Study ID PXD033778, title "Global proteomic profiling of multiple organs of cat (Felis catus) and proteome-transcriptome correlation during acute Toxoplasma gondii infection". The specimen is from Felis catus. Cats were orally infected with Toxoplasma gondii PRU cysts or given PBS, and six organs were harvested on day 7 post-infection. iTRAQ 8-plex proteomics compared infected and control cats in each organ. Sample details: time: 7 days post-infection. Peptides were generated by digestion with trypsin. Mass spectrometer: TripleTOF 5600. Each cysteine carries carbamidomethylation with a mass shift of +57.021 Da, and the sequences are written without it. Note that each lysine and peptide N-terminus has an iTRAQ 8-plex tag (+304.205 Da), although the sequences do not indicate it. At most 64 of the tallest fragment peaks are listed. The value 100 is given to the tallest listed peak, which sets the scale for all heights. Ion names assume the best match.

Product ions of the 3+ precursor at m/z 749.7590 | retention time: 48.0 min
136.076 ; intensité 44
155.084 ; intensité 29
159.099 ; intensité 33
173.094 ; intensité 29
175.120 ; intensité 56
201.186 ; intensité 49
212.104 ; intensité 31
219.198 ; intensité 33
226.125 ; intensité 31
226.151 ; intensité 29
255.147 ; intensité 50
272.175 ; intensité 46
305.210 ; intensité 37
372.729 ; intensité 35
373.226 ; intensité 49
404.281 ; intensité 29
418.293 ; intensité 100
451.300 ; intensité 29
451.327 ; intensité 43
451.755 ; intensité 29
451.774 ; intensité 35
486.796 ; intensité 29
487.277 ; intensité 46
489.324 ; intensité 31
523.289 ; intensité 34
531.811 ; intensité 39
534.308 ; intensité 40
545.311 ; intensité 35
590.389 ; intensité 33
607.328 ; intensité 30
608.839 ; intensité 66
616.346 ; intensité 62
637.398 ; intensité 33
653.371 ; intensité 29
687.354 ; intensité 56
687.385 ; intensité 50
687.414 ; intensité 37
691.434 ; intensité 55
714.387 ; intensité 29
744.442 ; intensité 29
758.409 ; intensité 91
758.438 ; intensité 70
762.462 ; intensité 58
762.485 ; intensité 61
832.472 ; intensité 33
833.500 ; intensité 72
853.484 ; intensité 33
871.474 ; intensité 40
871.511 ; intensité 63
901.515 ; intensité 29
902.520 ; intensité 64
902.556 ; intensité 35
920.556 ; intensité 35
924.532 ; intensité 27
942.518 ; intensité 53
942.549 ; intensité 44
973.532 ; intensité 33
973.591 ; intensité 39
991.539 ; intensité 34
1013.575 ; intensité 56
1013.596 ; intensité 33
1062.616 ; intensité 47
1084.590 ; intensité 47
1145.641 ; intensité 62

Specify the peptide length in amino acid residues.
Length: 22 residues.

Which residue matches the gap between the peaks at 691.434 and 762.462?
The spacing of 71.028 matches alanine (A), whose residue mass is 71.037.

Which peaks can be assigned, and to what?
155.084 is int. AT-H2O, 173.094 is int. AT, 175.120 is y1, 255.147 is y2-NH3, 272.175 is y2, 373.226 is y3, 418.293 is b1, 534.308 is y12-NH3(2+), 545.311 is y5, 590.389 is b3, 616.346 is y6, 687.385 is y7, 691.434 is b4, 744.442 is b5-H2O, 758.409 is y8, 762.462 is b5, 833.500 is b6, 853.484 is y9-H2O, 871.474 is y20-NH3(2+), 871.511 is y9, 902.520 is b7-H2O, 920.556 is b7, 924.532 is y10-H2O, 942.549 is y10, 1013.575 is y11, 1062.616 is b9, 1084.590 is y12, 1145.641 is b10-H2O

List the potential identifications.
IATTAASAATAAAIAAATATPR
Assignment confidence: very strong, 99%

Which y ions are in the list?
y1, y2, y3, y5, y6, y7, y8, y9, y10, y11 and y12.

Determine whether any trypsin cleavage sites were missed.
No site was missed.